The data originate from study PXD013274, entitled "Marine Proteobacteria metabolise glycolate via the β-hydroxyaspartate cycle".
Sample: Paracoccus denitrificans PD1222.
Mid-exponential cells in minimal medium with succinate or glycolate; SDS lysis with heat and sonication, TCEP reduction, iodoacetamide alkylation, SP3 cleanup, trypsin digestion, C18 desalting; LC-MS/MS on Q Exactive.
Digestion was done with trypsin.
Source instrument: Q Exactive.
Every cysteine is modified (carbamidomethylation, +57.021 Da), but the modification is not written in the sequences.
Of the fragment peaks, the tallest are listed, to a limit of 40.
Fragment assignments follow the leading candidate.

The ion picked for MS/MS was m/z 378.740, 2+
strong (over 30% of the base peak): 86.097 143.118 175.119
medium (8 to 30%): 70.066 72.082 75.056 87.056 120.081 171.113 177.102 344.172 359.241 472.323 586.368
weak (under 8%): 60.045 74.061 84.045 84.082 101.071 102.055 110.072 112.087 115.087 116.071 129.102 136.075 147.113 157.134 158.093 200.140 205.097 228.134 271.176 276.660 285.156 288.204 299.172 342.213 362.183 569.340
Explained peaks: {"175.12": "y1", "288.20": "y2", "359.24": "y3", "472.32": "y4", "586.37": "y5", "171.11": "b2", "285.16": "b3", "158.09": "y1-NH3", "271.18": "y2-NH3", "342.21": "y3-NH3", "569.34": "y5-NH3", "143.12": "a2", "200.14": "int(IN-CO)", "228.13": "int(IN)", "299.17": "int(NIA)", "86.10": "Imm-L/I", "87.06": "Imm-N", "112.09": "Imm-R-NH3"}
Best candidate: GINIAIR (prob. 50%); GLNLAIR (prob. 50%)